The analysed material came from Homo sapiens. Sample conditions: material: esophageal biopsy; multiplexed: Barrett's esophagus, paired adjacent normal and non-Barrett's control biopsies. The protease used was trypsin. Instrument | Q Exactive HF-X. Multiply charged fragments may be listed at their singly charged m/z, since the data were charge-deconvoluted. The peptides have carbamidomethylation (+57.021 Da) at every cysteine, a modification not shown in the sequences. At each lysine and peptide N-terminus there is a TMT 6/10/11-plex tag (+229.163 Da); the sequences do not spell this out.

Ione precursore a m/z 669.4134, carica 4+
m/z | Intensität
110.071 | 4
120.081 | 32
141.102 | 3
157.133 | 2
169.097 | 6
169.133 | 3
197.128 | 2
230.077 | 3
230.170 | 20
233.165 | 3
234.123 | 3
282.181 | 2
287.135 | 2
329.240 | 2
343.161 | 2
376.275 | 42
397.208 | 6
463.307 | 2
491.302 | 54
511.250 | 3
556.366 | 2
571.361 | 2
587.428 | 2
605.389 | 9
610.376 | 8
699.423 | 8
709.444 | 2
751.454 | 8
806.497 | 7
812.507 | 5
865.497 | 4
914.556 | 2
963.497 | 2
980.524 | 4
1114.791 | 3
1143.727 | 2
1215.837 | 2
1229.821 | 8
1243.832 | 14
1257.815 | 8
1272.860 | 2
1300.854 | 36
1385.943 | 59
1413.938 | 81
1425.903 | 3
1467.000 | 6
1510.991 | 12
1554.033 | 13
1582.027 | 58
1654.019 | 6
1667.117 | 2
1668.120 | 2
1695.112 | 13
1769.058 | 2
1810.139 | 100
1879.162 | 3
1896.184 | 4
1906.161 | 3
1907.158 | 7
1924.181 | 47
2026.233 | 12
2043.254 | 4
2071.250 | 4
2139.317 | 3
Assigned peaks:
376.275,y1 +K
491.302,y2 +D
751.454,y4 +FL
865.497,y5 +N
980.524,y6 +D
587.428,b1 +K
1114.791,b4 +GLK
1243.832,b5 +E
1300.854,b6 +G
1413.938,b7 +I
1510.991,b8 +P
1582.027,b9 +A
1695.112,b10 +L
1810.139,b11 +D
1924.181,b12 +N
2071.250,b13 +F
963.497,y6-NH3
1906.161,b12-H2O
1907.158,b12-NH3
1215.837,a5
1272.860,a6
1385.943,a7
1554.033,a9
1667.117,a10
1896.184,a12
2043.254,a13
141.102,internal PA-CO
169.097,internal PA
230.077,internal DN
282.181,internal IPA
343.161,internal LDN
397.208,internal EGIP
511.250,internal PALDN
120.081,Imm-F
230.170,tag ion
1668.120,a10 isotope
Likeliest peptide: KGLKEGIPALDNFLDK (prob. 99%)
Chemical formula: C112[13C]16H212N24[15N]4O32
Matched intensity: 84%
Source protein: Elongation factor 2 (EEF2, P13639)
Protein's organism: Homo sapiens
Neutral mass: 2673.624 Da